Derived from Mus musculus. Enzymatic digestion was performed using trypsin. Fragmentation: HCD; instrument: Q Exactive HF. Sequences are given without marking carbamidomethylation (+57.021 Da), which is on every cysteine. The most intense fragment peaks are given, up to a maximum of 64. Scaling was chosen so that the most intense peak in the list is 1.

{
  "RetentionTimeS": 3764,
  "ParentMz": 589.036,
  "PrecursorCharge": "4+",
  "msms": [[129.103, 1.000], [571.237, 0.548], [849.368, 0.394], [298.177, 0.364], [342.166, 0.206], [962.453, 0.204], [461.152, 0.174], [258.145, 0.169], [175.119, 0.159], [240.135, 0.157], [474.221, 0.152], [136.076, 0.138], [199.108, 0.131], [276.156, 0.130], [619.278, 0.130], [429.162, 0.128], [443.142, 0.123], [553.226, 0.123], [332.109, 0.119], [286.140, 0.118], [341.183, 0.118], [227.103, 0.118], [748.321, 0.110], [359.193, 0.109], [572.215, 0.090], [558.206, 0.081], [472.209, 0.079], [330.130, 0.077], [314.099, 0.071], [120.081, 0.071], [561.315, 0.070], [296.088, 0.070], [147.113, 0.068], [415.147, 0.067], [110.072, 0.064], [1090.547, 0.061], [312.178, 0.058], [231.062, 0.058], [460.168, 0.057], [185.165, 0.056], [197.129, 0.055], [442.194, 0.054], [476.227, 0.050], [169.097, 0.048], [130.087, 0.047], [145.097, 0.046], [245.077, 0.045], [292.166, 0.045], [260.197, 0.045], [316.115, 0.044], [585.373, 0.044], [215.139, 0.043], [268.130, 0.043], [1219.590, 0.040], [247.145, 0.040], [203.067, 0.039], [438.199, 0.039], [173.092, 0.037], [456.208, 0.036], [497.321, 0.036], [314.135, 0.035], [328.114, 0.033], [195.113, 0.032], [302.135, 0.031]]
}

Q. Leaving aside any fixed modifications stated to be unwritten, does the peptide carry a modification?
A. No.

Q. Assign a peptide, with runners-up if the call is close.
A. YKPESDELTAEKITEFCHR, almost certain, 99%

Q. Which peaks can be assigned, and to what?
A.
- imm H, 110.072
- imm F, 120.081
- imm Y, 136.076
- y1, 175.119
- b3^2, 195.113
- b2, 292.166
- internal TAE, 302.135
- y2, 312.178
- internal ESD-18, 314.099
- internal PES, 314.135
- internal ESD, 332.109
- internal PESD, 429.162
- internal ESDE, 461.152
- y3, 472.209
- internal PESDE, 558.206
- y4, 619.278
- y5, 748.321
- b7, 849.368
- b8, 962.453
- y8, 1090.547
- y9, 1219.590